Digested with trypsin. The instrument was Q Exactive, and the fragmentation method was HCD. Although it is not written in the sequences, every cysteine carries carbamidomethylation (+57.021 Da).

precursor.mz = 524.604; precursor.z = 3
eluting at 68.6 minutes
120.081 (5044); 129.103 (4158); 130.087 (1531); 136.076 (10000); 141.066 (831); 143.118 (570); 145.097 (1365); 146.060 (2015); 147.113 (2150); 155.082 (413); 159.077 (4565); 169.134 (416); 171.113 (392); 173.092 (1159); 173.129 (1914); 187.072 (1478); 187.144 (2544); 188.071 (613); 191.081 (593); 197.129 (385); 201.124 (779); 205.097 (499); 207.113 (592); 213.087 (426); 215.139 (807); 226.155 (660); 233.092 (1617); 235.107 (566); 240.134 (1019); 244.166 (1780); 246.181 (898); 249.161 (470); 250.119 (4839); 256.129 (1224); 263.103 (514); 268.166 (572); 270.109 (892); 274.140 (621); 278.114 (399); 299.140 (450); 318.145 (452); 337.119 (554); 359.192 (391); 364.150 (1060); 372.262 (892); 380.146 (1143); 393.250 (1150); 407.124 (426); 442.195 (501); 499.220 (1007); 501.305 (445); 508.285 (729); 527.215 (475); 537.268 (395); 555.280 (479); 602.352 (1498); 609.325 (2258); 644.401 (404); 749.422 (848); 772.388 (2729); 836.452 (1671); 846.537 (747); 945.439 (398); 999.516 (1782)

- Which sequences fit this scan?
  - DATATIYSFTEKPK: very high, 99%

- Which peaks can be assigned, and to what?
  - y1, 147.113
- y2, 244.166
- y3, 372.262
- y4, 501.305
- y5, 602.352
- y6, 749.422
- y7, 836.452
- y8, 999.516
- b2, 187.072
- y1-18, 129.103
- y1-17, 130.087
- y2-18, 226.155
- b3-18, 270.109
- b5-18, 442.195
- b6-18, 555.280
- a2, 159.077
- internal AT-28, 145.097
- internal AT-18, 155.082
- internal AT, 173.092
- internal TI-28, 187.144
- internal TI-18, 197.129
- internal SF-28, 207.113
- internal TI, 215.139
- internal SF, 235.107
- internal TAT-18, 256.129
- internal TAT, 274.140
- internal TEK, 359.192
- internal YSFT, 499.220
- immonium F, 120.081
- immonium Y, 136.076

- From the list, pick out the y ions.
  y1, y2, y3, y4, y5, y6, y7 and y8.

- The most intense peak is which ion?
  The peak at m/z 136.076 belongs to immonium Y, i.e. the immonium ion of tyrosine.

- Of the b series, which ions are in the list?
  b2.

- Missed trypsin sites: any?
  No site was missed.